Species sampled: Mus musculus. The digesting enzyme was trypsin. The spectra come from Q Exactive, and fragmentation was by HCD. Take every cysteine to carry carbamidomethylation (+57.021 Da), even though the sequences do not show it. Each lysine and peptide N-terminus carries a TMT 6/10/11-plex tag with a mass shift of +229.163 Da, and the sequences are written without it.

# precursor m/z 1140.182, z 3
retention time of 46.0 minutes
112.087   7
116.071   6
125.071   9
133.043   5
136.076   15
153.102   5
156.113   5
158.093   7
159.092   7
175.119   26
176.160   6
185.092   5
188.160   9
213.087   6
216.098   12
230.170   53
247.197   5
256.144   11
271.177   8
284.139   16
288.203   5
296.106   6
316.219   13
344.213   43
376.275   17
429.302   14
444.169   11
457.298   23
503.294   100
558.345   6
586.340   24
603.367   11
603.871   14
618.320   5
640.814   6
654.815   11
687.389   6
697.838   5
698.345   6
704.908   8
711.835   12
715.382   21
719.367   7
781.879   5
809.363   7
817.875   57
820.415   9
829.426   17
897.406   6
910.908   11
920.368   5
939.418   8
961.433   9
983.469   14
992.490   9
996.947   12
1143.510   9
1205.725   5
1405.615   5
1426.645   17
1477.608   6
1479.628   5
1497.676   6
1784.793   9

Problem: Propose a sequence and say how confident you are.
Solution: NLEENYCRNPDGETAPWCYTTDSQLR (prob. 0.99)

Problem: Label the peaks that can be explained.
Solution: 112.087 Imm-R-NH3 | 133.043 Imm-C(cam) | 136.076 Imm-Y | 158.093 y1-NH3+ | 159.092 Imm-W | 175.119 y1+ | 185.092 internal-PD-CO | 213.087 internal-PD | 216.098 internal-SQ | 230.170 tag ion | 256.144 internal-PW-CO | 271.177 y2-NH3+ | 284.139 internal-PW | 288.203 y2+ | 316.219 a1+ | 344.213 b1+ | 429.302 a2+ | 444.169 internal-PWC | 457.298 b2+ | 503.294 y4+ | 558.345 a3+ | 586.340 b3+ | 618.320 y5+ | 654.815 b8++ | 687.389 a4+ | 711.835 b9++ | 715.382 b4+ | 719.367 y6+ | 809.363 b11-NH3++ | 817.875 b11++ | 820.415 y7+ | 829.426 b5+ | 910.908 b13++ | 961.433 b14++ | 992.490 b6+ | 996.947 b15++ | 1143.510 y9+ | 1426.645 y11+ | 1497.676 y12+ | 1784.793 y15+

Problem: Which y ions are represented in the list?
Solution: y1, y2, y4, y5, y6, y7, y9, y11, y12 and y15.

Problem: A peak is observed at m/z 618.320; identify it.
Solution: Peak m/z 618.320 -> y5+: the last 5 residues (DSQLR), charge 1+.

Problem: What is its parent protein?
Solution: Plasminogen (Plg, P20918), residues 318 to 343.

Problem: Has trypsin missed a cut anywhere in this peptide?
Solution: The missed-cleavage count is 1, with no cut after R8.